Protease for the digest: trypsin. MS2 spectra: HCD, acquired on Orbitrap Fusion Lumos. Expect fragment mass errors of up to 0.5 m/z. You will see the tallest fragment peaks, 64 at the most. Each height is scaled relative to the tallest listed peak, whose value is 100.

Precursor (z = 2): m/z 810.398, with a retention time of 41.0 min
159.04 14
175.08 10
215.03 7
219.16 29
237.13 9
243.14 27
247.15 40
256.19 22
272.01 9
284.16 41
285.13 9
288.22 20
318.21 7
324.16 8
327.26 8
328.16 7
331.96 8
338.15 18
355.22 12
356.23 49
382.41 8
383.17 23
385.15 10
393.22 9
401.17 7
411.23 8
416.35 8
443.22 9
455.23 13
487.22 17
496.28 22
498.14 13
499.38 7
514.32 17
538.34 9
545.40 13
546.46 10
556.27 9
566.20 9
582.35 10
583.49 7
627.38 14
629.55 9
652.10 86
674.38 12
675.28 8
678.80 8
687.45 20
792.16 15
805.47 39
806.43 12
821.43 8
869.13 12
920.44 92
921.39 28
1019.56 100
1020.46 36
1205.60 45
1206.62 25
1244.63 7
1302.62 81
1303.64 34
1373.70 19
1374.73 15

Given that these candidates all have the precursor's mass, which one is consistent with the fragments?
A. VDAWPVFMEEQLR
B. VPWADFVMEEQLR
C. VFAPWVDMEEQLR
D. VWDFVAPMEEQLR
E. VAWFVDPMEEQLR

Pick C, VFAPWVDMEEQLR. Looking at matched b and y ions, we get 7 for A, 8 for B, 15 for C, 8 for D and 6 for E.

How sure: 99%
Assignments: Imm-W (159.04); y1 (175.08); a2 (219.16); b2 (247.15); y2 (288.22); b3 (318.21); y3 (416.35); y4 (545.40); y10 2+ (652.10); y5 (674.38); y11 2+ (687.45); y6 (805.47); y6 M+1 (806.43); y7 (920.44); y7 M+1 (921.39); y8 (1019.56); y8 M+1 (1020.46); y9 (1205.60); y9 M+1 (1206.62); y10 (1302.62); y10 M+1 (1303.64); y11 (1373.70); y11 M+1 (1374.73)